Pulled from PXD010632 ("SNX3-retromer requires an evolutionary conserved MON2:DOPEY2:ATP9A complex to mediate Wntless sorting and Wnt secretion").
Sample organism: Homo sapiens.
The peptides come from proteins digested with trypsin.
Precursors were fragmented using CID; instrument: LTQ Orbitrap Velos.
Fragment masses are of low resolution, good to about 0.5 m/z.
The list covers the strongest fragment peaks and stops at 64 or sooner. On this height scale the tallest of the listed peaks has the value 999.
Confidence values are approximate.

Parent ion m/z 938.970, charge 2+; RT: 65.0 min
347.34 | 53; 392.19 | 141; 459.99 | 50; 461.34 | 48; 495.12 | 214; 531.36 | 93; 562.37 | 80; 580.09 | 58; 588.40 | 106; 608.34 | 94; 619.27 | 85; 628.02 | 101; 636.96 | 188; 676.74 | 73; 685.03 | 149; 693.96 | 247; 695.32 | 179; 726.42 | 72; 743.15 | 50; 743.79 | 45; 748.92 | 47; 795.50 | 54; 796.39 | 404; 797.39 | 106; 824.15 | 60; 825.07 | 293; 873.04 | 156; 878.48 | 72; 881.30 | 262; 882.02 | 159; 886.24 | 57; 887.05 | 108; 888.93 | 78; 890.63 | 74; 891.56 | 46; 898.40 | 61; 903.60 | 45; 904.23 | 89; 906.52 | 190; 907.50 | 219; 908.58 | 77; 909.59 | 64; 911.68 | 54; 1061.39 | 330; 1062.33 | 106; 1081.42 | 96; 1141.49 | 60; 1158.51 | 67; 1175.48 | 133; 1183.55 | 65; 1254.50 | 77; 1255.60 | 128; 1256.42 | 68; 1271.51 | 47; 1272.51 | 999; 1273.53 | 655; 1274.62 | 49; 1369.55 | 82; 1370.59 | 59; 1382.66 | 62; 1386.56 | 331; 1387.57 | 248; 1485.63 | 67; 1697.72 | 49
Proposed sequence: DLYVNPNHQTSLGQER[+6.0201] (prob. 99%)
Modifications: a heavy SILAC label on R16; Elemental formula: C73[13C]6H123N25O28; Monoisotopic mass: 1875.9171 Da; Share of listed intensity explained: 67%; Residues whose order the peaks leave open: H8-Q9, G13-R16
Assigned peaks:
347.34 | 53 (n/a); 392.19 | 141 (b3); 459.99 | 50 (n/a); 461.34 | 48 (n/a); 495.12 | 214 (y4); 531.36 | 93 (y9++); 562.37 | 80 (n/a); 580.09 | 58 (n/a); 588.40 | 106 (y10++); 608.34 | 94 (y5); 619.27 | 85 (n/a); 628.02 | 101 (n/a); 636.96 | 188 (y11++); 676.74 | 73 (n/a); 685.03 | 149 (n/a); 693.96 | 247 (y12++); 695.32 | 179 (y6); 726.42 | 72 (n/a); 743.15 | 50 (n/a); 743.79 | 45 (n/a); 748.92 | 47 (n/a); 795.50 | 54 (n/a); 796.39 | 404 (y7); 797.39 | 106 (y7 M+1); 824.15 | 60 (n/a); 825.07 | 293 (y14++); 873.04 | 156 (n/a); 878.48 | 72 (n/a); 881.30 | 262 (y15++); 882.02 | 159 (n/a); 886.24 | 57 (n/a); 887.05 | 108 (n/a); 888.93 | 78 (n/a); 890.63 | 74 (n/a); 891.56 | 46 (n/a); 898.40 | 61 (n/a); 903.60 | 45 (n/a); 904.23 | 89 (n/a); 906.52 | 190 (n/a); 907.50 | 219 (n/a); 908.58 | 77 (n/a); 909.59 | 64 (n/a); 911.68 | 54 (n/a); 1061.39 | 330 (y9); 1062.33 | 106 (y9 M+1); 1081.42 | 96 (b9); 1141.49 | 60 (n/a); 1158.51 | 67 (y10-NH3); 1175.48 | 133 (y10); 1183.55 | 65 (n/a); 1254.50 | 77 (y11-H2O); 1255.60 | 128 (y11-NH3); 1256.42 | 68 (y11-NH3 M+1); 1271.51 | 47 (n/a); 1272.51 | 999 (y11); 1273.53 | 655 (y11 M+1); 1274.62 | 49 (n/a); 1369.55 | 82 (y12-NH3); 1370.59 | 59 (y12-NH3 M+1); 1382.66 | 62 (b12); 1386.56 | 331 (y12); 1387.57 | 248 (y12 M+1); 1485.63 | 67 (y13); 1697.72 | 49 (n/a)